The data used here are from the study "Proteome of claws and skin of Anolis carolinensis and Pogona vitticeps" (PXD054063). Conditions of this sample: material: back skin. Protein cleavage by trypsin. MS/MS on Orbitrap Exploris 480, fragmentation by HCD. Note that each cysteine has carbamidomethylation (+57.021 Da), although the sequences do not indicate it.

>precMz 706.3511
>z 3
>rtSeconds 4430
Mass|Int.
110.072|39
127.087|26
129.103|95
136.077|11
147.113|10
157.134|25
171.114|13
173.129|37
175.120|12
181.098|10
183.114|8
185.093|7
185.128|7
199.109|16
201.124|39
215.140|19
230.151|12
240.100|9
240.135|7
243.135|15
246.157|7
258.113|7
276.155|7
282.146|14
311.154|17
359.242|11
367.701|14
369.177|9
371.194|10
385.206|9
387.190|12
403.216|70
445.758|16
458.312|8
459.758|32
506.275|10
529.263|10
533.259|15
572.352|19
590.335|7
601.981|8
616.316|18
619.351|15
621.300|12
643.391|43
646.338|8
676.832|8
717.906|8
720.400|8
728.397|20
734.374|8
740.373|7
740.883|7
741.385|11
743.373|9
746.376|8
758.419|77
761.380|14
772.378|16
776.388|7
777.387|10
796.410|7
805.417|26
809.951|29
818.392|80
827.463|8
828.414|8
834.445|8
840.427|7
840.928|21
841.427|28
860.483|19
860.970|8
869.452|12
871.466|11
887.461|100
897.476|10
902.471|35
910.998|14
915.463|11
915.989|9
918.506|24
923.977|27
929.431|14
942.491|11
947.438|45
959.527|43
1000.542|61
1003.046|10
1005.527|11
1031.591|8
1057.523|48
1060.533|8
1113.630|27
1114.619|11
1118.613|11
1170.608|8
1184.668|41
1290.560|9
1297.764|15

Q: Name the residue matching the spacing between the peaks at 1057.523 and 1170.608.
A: gap=113.085; residue=leucine or isoleucine (L/I); residue mass=113.084

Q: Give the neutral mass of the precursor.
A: Take the m/z, subtract 1.00728, multiply what remains by 3, and you get 2116.031 Da.

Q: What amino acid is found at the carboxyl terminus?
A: The residue is lysine (K).

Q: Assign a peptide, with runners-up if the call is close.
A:
  TKLEQQVDDLEGS(+27.99)LEQEK 90%

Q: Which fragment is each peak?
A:
| m/z | ion |
|---|---|
| 129.103 | y1-H2O |
| 147.113 | y1 |
| 230.151 | b2 |
| 276.155 | y2 |
| 387.190 | y3-NH3 |
| 529.263 | b9²⁺ |
| 533.259 | y4 |
| 646.338 | y5 |
| 728.397 | b6 |
| 761.380 | y6 |
| 818.392 | y7 |
| 827.463 | b7 |
| 929.431 | y8-H2O |
| 942.491 | b8 |
| 947.438 | y8 |
| 1057.523 | b9 |
| 1060.533 | y9 |
| 1170.608 | b10 |
| 1290.560 | y11 |

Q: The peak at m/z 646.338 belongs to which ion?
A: The m/z 646.338 peak is y5, meaning the last 5 residues (LEQEK), charge 1+.